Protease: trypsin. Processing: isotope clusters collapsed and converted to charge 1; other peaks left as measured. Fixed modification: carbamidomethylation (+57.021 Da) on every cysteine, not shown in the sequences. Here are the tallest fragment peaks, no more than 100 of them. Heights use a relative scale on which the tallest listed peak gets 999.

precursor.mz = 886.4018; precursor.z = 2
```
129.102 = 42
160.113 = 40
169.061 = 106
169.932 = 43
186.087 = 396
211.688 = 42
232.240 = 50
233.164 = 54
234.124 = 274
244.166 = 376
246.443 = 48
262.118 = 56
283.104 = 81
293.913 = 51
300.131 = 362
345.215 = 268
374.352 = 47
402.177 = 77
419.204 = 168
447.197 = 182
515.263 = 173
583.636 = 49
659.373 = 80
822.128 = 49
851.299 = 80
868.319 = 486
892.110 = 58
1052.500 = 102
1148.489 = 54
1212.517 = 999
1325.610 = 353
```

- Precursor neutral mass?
  It is 1770.789 Da, since (m/z − 1.00728) × 2 gives that value.

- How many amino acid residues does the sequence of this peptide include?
  Residue count: 15.

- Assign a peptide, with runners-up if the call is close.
  * GQNFICDDYTNVTPK | 0.99

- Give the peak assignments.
  y1-H2O = 129.10 | b2-NH3 = 169.06 | b2 = 186.09 | int NF-CO = 234.12 | y2 = 244.17 | int NF = 262.12 | b3-NH3 = 283.10 | b3 = 300.13 | y3 = 345.22 | a4 = 419.20 | b4 = 447.20 | y6 = 659.37 | y9 = 1052.50 | y10 = 1212.52 | y11 = 1325.61

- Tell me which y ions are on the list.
  y2, y3, y6, y9, y10 and y11.

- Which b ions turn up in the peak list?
  b2, b3 and b4.

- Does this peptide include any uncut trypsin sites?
  It has none.

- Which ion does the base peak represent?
  m/z 1212.517 is assigned as y10, that is, the last 10 residues (CDDYTNVTPK), charge 1+.